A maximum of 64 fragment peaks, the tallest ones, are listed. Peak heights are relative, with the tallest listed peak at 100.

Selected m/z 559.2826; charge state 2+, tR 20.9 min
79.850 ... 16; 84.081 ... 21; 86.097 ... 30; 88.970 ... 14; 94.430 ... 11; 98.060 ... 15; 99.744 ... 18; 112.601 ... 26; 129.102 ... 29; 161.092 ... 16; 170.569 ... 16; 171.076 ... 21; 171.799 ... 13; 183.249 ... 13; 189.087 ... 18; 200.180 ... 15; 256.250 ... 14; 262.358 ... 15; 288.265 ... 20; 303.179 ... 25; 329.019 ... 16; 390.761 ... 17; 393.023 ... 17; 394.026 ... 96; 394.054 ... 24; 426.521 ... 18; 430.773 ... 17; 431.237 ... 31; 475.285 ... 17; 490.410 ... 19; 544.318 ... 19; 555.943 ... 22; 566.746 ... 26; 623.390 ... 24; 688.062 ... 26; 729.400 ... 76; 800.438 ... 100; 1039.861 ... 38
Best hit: STEANAIQQR
Confidence: firm, 99%
PTMs: none
Monoisotopic mass: 1116.5523 Da
Bond coverage: 6 of 9
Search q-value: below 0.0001
Protein match: Mitochondrial proton/calcium exchanger protein (A0A5K4F3M2)
Location: 220-229
Protein's organism: Schistosoma mansoni
Observed mass: 1116.551 Da
Residues whose order the peaks leave open: S1-T2, N5-A6, Q9-R10
Fragment annotation: 800.438 [y7], 729.400 [y6], 431.237 [y3], 86.097 [immonium L/I], 303.179 [y2], 171.076 [b2-H2O], 544.318 [y4], 189.087 [b2], 161.092 [a2]

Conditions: The biological source of the sample is Schistosoma mansoni. Recorded for this sample: material: esophageal fragment of adult worm; time: adult, 45 days after mouse infection. Proteolysis: trypsin. Instrument of acquisition: Q Exactive HF.